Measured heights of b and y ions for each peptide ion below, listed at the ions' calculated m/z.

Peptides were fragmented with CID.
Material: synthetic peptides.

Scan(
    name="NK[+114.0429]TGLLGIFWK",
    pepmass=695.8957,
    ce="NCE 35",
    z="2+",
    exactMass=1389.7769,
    m_z=[1034.603,650.366,638.874,933.556,357.188,480.261,911.531,458.236,741.425,763.450,628.341,593.345,1244.679,529.803,622.843,1058.599,798.447,876.534,333.192,467.281,438.771,456.269,325.687,371.216,515.257,517.805,382.229,314.674,1276.741],
    RelativeIntensity=[1.00,0.99,0.83,0.63,0.57,0.56,0.43,0.35,0.34,0.34,0.33,0.23,0.21,0.13,0.11,0.11,0.10,0.10,0.08,0.08,0.06,0.06,0.05,0.05,0.05,0.04,0.03,0.02,0.02],
    annotation=["y9","y5","y10^2","y8","b2","y3","b8","b3","b6","y6","b5","y4","b10","b9^2","b10^2","b9","b7","y7","y2","y8^2","y7^2","b8^2","y5^2","b6^2","b4","y9^2","y6^2","b5^2","y10"]
)

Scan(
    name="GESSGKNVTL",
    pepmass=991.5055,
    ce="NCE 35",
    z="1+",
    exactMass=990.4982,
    m_z=[759.363,860.411,805.441,546.252,660.295,631.377,718.409,574.356,418.157],
    RelativeIntensity=[1.00,0.44,0.28,0.20,0.19,0.08,0.08,0.05,0.04],
    annotation=["b8","b9","y8","b6","b7","y6","y7","y5","b5"]
)

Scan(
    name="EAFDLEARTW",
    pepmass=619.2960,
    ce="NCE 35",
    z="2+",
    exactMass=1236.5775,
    m_z=[662.326,533.283,462.246,306.145,932.447,775.410,1033.495,519.256,890.437,576.266,776.346,205.097,463.182,705.309,1037.505,445.722,201.087,517.251,348.155,466.727,554.775],
    RelativeIntensity=[1.00,0.94,0.48,0.46,0.42,0.30,0.30,0.26,0.26,0.24,0.20,0.18,0.16,0.16,0.14,0.08,0.06,0.06,0.04,0.02,0.02],
    annotation=["y5","y4","y3","y2","b8","y6","b9","y8^2","y7","b5","b7","y1","b4","b6","y8","y7^2","b2","b9^2","b3","b8^2","y9^2"]
)

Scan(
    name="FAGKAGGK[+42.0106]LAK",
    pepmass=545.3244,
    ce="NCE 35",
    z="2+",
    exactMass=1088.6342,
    m_z=[686.420,436.753,615.382,871.536,471.790,943.536,475.266,404.229,872.499,407.761,472.272,219.113,558.361,759.415,218.150,814.515,276.134,331.234,501.340,942.573,532.288,380.211,589.309,279.684],
    RelativeIntensity=[1.00,0.58,0.56,0.25,0.20,0.19,0.18,0.14,0.13,0.09,0.07,0.06,0.06,0.06,0.05,0.05,0.04,0.04,0.04,0.04,0.03,0.02,0.02,0.01],
    annotation=["y7","b9^2","y6","y9","y10^2","b10","b5","b4","b9","y8^2","b10^2","b2","y5","b8","y2","y8","b3","y3","y4","y10","b6","b8^2","b7","y5^2"]
)

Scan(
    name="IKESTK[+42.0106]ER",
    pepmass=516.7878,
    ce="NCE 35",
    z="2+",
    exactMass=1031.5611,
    m_z=[791.389,460.246,662.347,242.186,371.229,474.267,575.315,396.198,175.119,365.211,458.261,559.309,304.162,429.732,729.414,858.457],
    RelativeIntensity=[1.00,0.41,0.30,0.19,0.15,0.15,0.14,0.11,0.07,0.07,0.06,0.06,0.05,0.04,0.04,0.03],
    annotation=["y6","y7^2","y5","b2","b3","y3","y4","y6^2","y1","b6^2","b4","b5","y2","b7^2","b6","b7"]
)

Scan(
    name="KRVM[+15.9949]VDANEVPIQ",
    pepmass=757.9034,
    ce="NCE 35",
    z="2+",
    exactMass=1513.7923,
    m_z=[1158.594,357.213,684.869,745.403,579.800,628.327,1059.525,456.282,693.856,1368.730,531.307,630.376,699.367,770.404,816.440,930.483,260.160],
    RelativeIntensity=[1.00,0.40,0.32,0.09,0.08,0.06,0.06,0.04,0.03,0.03,0.02,0.02,0.02,0.02,0.02,0.02,0.01],
    annotation=["b10","y3","b12^2","b6","b10^2","b11^2","b9","y4","y12^2","b12","b4","b5","y6","y7","b7","b8","y2"]
)

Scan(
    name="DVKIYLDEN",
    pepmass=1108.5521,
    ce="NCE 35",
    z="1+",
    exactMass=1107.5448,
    m_z=[976.499,993.525,847.456,732.429,619.345,653.278,894.457,456.282,766.362,377.130,490.214],
    RelativeIntensity=[1.00,0.61,0.52,0.40,0.24,0.23,0.22,0.20,0.15,0.05,0.04],
    annotation=["b8","y8","b7","b6","b5","y5","y7","b4","y6","y3","y4"]
)